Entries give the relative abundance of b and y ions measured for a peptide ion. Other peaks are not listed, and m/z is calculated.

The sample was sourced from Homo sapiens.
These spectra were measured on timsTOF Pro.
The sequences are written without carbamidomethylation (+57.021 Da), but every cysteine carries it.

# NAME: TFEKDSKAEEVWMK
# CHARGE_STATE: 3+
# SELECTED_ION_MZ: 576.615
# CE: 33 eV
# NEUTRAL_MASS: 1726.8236
m/z | height | annotation
---: | ---: | ---:
249.123 | 0.89 | b_2
464.233 | 0.22 | y_3
506.261 | 0.50 | b_4
563.301 | 0.51 | y_4
621.288 | 1.00 | b_5
692.344 | 0.53 | y_5
740.361 | 0.64 | y_12^2
813.895 | 0.19 | y_13^2
821.386 | 0.47 | y_6
836.415 | 0.08 | b_7
892.423 | 0.45 | y_7
1107.550 | 0.18 | y_9

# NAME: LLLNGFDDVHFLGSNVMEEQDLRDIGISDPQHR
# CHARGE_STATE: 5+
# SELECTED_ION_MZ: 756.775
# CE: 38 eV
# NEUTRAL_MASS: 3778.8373
m/z | height | annotation
---: | ---: | ---:
312.178 | 0.54 | y_2
454.302 | 0.62 | b_4
455.230 | 1.00 | y_8^2
537.289 | 0.84 | y_4
647.337 | 0.40 | y_11^2
652.316 | 0.47 | y_5
739.348 | 0.21 | y_6
764.893 | 0.80 | b_14^2
821.915 | 0.64 | b_15^2
825.421 | 0.59 | y_14^2
852.432 | 0.21 | y_7
889.943 | 0.62 | y_15^2
909.454 | 0.28 | y_8
954.464 | 0.90 | y_16^2
1019.984 | 0.60 | y_17^2
1255.109 | 0.84 | y_22^2

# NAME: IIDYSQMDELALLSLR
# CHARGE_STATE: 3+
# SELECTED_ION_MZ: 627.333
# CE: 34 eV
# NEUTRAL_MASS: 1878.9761
m/z | height | annotation
---: | ---: | ---:
342.202 | 0.37 | b_3
375.235 | 0.52 | y_3
488.319 | 0.44 | y_4
505.266 | 0.04 | b_4
601.403 | 0.27 | y_5
672.440 | 1.00 | y_6
720.356 | 0.32 | b_6
785.524 | 0.36 | y_7
851.397 | 0.53 | b_7
914.567 | 0.32 | y_8
966.424 | 0.19 | b_8
1029.594 | 0.45 | y_9
1392.672 | 0.04 | b_12

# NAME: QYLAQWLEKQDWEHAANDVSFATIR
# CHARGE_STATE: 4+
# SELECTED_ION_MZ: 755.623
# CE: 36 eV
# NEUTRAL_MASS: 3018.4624
m/z | height | annotation
---: | ---: | ---:
288.203 | 0.10 | y_2
292.129 | 0.05 | b_2
304.182 | 0.13 | y_5^2
347.698 | 0.12 | y_6^2
389.251 | 0.16 | y_3
405.213 | 0.11 | b_3
460.288 | 0.44 | y_4
476.250 | 0.08 | b_4
547.285 | 0.11 | y_10^2
604.309 | 0.08 | b_5
607.356 | 0.43 | y_5
651.333 | 0.21 | y_12^2
694.388 | 1.00 | y_6
715.855 | 0.15 | y_13^2
790.388 | 0.13 | b_6
793.457 | 0.15 | y_7
795.391 | 0.11 | b_12^2
808.894 | 0.08 | y_14^2
866.408 | 0.09 | y_15^2
908.484 | 0.17 | y_8
928.442 | 0.12 | b_14^2
930.437 | 0.35 | y_16^2
994.485 | 0.10 | y_17^2
999.479 | 0.08 | b_16^2
1022.527 | 0.11 | y_9
1059.006 | 0.16 | y_18^2
1093.564 | 0.05 | y_10
1114.014 | 0.03 | b_18^2
1115.548 | 0.23 | y_19^2
1164.601 | 0.07 | y_11
1207.064 | 0.06 | b_20^2
1208.588 | 0.07 | y_20^2
1308.135 | 0.06 | y_22^2
1430.702 | 0.04 | y_13
1616.782 | 0.01 | y_14

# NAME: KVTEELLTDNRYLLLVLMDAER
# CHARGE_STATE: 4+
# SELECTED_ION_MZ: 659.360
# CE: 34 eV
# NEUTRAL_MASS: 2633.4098
m/z | height | annotation
---: | ---: | ---:
375.199 | 0.44 | y_3
417.213 | 0.42 | y_7^2
458.261 | 0.39 | b_4
490.226 | 0.87 | y_4
587.304 | 0.25 | b_5
621.266 | 1.00 | y_5
650.349 | 0.40 | b_11^2
700.388 | 0.20 | b_6
731.880 | 0.41 | b_12^2
734.350 | 0.32 | y_6
788.422 | 0.53 | b_13^2
813.472 | 0.41 | b_7
833.419 | 0.34 | y_7
844.965 | 0.15 | b_14^2
901.507 | 0.64 | b_15^2
914.519 | 0.20 | b_8
946.503 | 0.06 | y_8
951.041 | 0.40 | b_16^2
1029.546 | 0.40 | b_9
1143.589 | 0.18 | b_10

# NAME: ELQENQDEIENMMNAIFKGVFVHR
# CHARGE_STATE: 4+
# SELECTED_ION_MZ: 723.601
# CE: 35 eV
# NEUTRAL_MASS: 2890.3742
m/z | height | annotation
---: | ---: | ---:
312.178 | 0.50 | y_2
371.193 | 0.43 | b_3
644.370 | 1.00 | y_11^2
714.405 | 0.44 | y_6
832.432 | 0.26 | y_14^2
842.500 | 0.36 | y_7
857.364 | 0.36 | b_7
896.953 | 0.40 | y_15^2
986.406 | 0.40 | b_8
989.568 | 0.39 | y_8
1102.652 | 0.32 | y_9

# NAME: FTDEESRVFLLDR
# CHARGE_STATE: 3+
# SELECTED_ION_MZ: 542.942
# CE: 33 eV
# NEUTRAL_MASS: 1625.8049
m/z | height | annotation
---: | ---: | ---:
403.230 | 0.49 | y_3
459.780 | 0.59 | y_7^2
503.296 | 0.66 | y_8^2
567.817 | 0.86 | y_9^2
632.338 | 1.00 | y_10^2
663.382 | 0.25 | y_5
689.852 | 0.56 | y_11^2
740.376 | 0.56 | y_12^2
762.451 | 0.19 | y_6

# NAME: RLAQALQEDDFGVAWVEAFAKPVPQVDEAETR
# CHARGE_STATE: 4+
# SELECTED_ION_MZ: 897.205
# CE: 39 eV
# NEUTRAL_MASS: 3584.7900
m/z | height | annotation
---: | ---: | ---:
341.230 | 0.23 | b_3
391.238 | 0.48 | b_7^2
469.288 | 0.33 | b_4
476.246 | 0.45 | y_4
522.751 | 1.00 | y_9^2
570.786 | 0.13 | b_10^2
653.409 | 0.55 | b_6
672.831 | 0.48 | b_12^2
684.859 | 0.44 | y_12^2
720.316 | 0.31 | y_6
722.365 | 0.33 | b_13^2
757.884 | 0.29 | b_14^2
793.912 | 0.13 | y_14^2
819.384 | 0.29 | y_7
829.431 | 0.12 | y_15^2
893.952 | 0.37 | y_16^2
900.457 | 0.18 | b_16^2
910.510 | 0.33 | b_8
947.443 | 0.33 | y_8
1036.526 | 0.20 | y_18^2
1044.496 | 0.18 | y_9
1072.045 | 0.29 | y_19^2
1074.031 | 0.41 | b_19^2
1140.564 | 0.21 | b_10
1150.089 | 0.38 | y_21^2
1240.617 | 0.29 | y_11
1271.658 | 0.21 | b_23^2
1338.651 | 0.36 | y_24^2
1344.654 | 0.17 | b_12
1443.723 | 0.17 | b_13

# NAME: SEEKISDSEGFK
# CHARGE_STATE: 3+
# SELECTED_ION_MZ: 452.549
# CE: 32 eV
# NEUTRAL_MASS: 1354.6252
m/z | height | annotation
---: | ---: | ---:
294.181 | 0.76 | y_2
346.124 | 0.49 | b_3
351.203 | 0.39 | y_3
474.219 | 0.95 | b_4
567.277 | 0.64 | y_5
587.304 | 0.69 | b_5
682.304 | 0.66 | y_6
769.336 | 1.00 | y_7
882.420 | 0.48 | y_8
1010.515 | 0.18 | y_9

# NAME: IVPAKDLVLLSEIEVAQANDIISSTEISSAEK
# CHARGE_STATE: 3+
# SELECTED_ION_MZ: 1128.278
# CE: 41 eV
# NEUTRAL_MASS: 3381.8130
m/z | height | annotation
---: | ---: | ---:
276.155 | 0.06 | y_2
347.193 | 0.66 | y_3
434.225 | 0.55 | y_4
475.308 | 1.00 | b_9^2
521.257 | 0.82 | y_5
634.341 | 0.47 | y_6
737.456 | 0.40 | b_7
760.950 | 0.61 | b_14^2
763.383 | 0.42 | y_7
810.485 | 0.74 | b_15^2
836.524 | 0.51 | b_8
846.918 | 0.39 | y_16^2
864.431 | 0.41 | y_8
910.032 | 0.64 | b_17^2
931.971 | 0.63 | y_18^2
945.551 | 0.58 | b_18^2
951.463 | 0.69 | y_9
996.492 | 0.54 | y_19^2
1038.495 | 0.58 | y_10
1060.086 | 0.44 | b_20^2
1062.692 | 0.39 | b_10
1116.628 | 0.61 | b_21^2
1151.579 | 0.32 | y_11
1173.170 | 0.67 | b_22^2
1264.663 | 0.55 | y_12
1375.247 | 0.18 | b_26^2
1431.789 | 0.44 | b_27^2
1493.733 | 0.48 | y_14
1501.793 | 0.40 | y_28^2

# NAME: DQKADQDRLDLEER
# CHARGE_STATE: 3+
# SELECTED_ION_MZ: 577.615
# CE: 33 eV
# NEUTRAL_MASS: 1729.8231
m/z | height | annotation
---: | ---: | ---:
433.204 | 0.36 | y_3
465.754 | 0.25 | y_7^2
546.288 | 0.23 | y_4
558.252 | 0.23 | b_5
587.297 | 0.54 | y_9^2
593.278 | 0.32 | b_10^2
644.810 | 0.18 | y_10^2
661.315 | 0.20 | y_5
680.329 | 1.00 | y_11^2
714.342 | 0.25 | b_12^2
744.376 | 0.34 | y_12^2
774.399 | 0.30 | y_6
1185.549 | 0.14 | b_10